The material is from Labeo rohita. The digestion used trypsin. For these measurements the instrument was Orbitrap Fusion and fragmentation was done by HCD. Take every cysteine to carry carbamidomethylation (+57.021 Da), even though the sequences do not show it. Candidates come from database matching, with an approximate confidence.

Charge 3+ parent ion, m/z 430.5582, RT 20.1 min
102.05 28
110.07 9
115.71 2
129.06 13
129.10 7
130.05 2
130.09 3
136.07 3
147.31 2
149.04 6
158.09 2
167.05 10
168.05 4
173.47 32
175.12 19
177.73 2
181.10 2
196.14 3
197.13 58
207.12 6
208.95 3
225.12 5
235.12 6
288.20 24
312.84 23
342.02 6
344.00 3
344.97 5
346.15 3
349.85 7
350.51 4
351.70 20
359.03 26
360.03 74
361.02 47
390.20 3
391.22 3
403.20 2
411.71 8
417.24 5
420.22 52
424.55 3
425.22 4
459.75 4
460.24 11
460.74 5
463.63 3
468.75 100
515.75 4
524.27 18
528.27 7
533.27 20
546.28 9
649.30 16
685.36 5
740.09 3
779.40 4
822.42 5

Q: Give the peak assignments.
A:
175.12 y1
288.20 y2
417.24 y3
546.28 y4
351.70 y5(2+)
420.22 y6(2+)
468.75 y7(2+)
312.84 y7(3+)
533.27 y8(2+)
225.12 b2
158.09 y1-17
528.27 y4-18
685.36 y5-17
822.42 y6-17
411.71 y6-17(2+)
459.75 y7-18(2+)
460.24 y7-17(2+)
524.27 y8-18(2+)
197.13 a2
424.55 precursor-18(3+)
207.12 internal PH-28
235.12 internal PH
391.22 internal PHR
649.30 internal PHREE
102.05 imm. E
110.07 imm. H

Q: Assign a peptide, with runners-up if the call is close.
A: [Gln->pyro-Glu]-QIEPHREELR 99%